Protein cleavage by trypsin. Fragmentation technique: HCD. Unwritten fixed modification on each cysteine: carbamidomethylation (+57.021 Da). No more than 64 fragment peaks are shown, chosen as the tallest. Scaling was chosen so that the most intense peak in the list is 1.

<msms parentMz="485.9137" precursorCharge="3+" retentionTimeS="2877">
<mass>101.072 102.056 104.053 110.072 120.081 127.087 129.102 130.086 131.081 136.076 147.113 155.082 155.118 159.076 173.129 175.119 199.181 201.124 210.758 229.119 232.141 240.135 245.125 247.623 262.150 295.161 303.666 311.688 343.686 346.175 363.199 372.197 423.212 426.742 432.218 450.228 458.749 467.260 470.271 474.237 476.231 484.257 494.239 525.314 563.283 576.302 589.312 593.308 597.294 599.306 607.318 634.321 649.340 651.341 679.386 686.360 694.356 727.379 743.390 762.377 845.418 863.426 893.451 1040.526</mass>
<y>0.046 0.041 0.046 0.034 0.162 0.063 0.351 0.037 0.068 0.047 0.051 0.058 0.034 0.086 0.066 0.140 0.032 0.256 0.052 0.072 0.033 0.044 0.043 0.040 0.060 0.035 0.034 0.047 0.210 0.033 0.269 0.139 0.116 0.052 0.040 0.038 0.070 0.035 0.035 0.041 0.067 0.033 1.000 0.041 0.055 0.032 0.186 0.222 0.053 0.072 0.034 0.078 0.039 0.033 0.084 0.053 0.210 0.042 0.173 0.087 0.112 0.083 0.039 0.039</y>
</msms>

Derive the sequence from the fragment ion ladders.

Taking the precursor at m/z 485.9137 with its charge of 3+, we get a neutral mass of 1454.719 Da.

y ions, from the C-terminus, starting at water plus a proton (19.018):
y1 175.119: +156.101 = R
y2 262.150: +87.031 = S
y3 363.199: +101.049 = T
y4 494.239: +131.040 = M
y5 593.308: +99.069 = V
y6 694.356: +101.048 = T
y8 893.451: +199.095 = a gap that fits A + Q (order open)
y9 1040.526: +147.075 = F
What is left from the last y ion to MH+: 415.20 = a stretch of undetermined residues

Beginning at a proton (1.007), read the b ions from the N-terminus:
b2 159.076: +158.069 = a gap that fits A + S, or G + T (order open)
b? 563.283: +404.207 = a stretch of undetermined residues
b? 634.321: +71.038 = A
b? 762.377: +128.056 = Q
b? 863.426: +101.049 = T

Given the precursor mass, the b ion at 159.076 and the y ion at 1040.526 break bonds that are 257.13 apart: a gap that fits A + W, or E + K, or R + T (order open)

Putting the steps together: <gap 158.069><gap 257.13>FAQTVMTSR. This is not a full sequence.

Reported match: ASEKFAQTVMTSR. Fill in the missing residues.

AS accounts for the 158.069 gap (calc. 158.069).
EK accounts for the 257.13 gap (calc. 257.138).
Its calculated mass is 1454.719 Da, and the precursor gives 1454.719.

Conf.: very high, 99%
What each peak is:
immonium Q: 101.07
immonium E: 102.06
immonium M: 104.05
immonium F: 120.08
a2: 131.08
b2: 159.08
int. TV-CO: 173.13
y1: 175.12
int. TV: 201.12
y2-NH3: 245.13
y4^2+: 247.62
y2: 262.15
y3-NH3: 346.18
y3: 363.20
b8-H2O^2+: 423.21
b8^2+: 432.22
y4-H2O: 476.23
y4: 494.24
b5: 563.28
y10-NH3^2+: 576.30
y5: 593.31
b6: 634.32
y6: 694.36
b7: 762.38
b8-H2O: 845.42
b8: 863.43
y8: 893.45
y9: 1040.53